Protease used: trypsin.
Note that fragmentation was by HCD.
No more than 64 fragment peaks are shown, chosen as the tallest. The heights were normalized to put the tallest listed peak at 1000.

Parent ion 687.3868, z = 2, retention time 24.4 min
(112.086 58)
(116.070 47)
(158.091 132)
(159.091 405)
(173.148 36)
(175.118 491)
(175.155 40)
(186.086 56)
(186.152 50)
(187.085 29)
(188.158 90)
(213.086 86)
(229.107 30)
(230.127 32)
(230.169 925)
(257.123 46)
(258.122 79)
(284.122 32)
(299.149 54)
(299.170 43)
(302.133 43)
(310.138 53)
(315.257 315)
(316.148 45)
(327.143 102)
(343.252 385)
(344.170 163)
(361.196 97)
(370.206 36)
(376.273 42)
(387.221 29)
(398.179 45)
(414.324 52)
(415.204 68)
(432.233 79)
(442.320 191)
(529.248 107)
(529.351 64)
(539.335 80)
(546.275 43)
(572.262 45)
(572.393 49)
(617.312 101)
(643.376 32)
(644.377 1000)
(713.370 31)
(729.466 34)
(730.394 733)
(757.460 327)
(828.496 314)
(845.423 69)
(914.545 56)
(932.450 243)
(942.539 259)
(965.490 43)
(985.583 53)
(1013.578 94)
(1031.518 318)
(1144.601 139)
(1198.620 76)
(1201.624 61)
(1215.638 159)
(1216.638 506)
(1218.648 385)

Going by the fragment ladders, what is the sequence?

The precursor ion (m/z 687.3868, charge 2+) has a neutral mass of 1372.759 Da.

y ladder from the C-terminus, baseline water + proton = 19.018:
y1 175.118: +156.100 = R
y2 361.196: +186.078 = W
y3 432.233: +71.037 = A
y4 546.275: +114.042 = N
y5 617.312: +71.037 = A
y6 730.394: +113.082 = L/I
y7 845.423: +115.029 = D
y8 932.450: +87.027 = S
y9 1031.518: +99.068 = V
Last y -> MH+ (whole peptide): 342.25 = L/I with the terminal +229.16

b series read N-terminus first; origin at a proton (1.007):
b1 343.252: +342.245 = L/I with the terminal +229.16
b2 442.320: +99.068 = V
b3 529.351: +87.031 = S
b4 644.377: +115.026 = D
b5 757.460: +113.083 = L/I
b6 828.496: +71.036 = A
b7 942.539: +114.043 = N
b8 1013.578: +71.039 = A
Whole peptide (MH+, less water) minus the last b ion: 342.18 = a mass that would fit R + W

The peptide (+229.16)-LVSDIANAWR is the match, with a theoretical mass of 1372.767 Da. Note that the steps do not separate L from I.

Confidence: almost certain
Ions assigned:
- R-NH3 immonium, 112.09
- y1-NH3, 158.09
- W immonium, 159.09
- y1, 175.12
- internal AN, 186.09
- internal AW-CO, 230.13
- tag ion, 230.17
- internal ANA, 257.12
- internal AW, 258.12
- internal VSD-H2O, 284.12
- internal IAN, 299.17
- internal VSD, 302.13
- a1, 315.26
- internal SDI, 316.15
- b1, 343.25
- y2-NH3, 344.17
- y2, 361.20
- internal IANA, 370.21
- a2, 414.32
- y3-NH3, 415.20
- y3, 432.23
- b2, 442.32
- y4-NH3, 529.25
- b3, 529.35
- y4, 546.28
- y5, 617.31
- b4, 644.38
- y6-NH3, 713.37
- a5, 729.47
- y6, 730.39
- b5, 757.46
- b6, 828.50
- y7, 845.42
- a7, 914.55
- y8, 932.45
- b7, 942.54
- a8, 985.58
- b8, 1013.58
- y9, 1031.52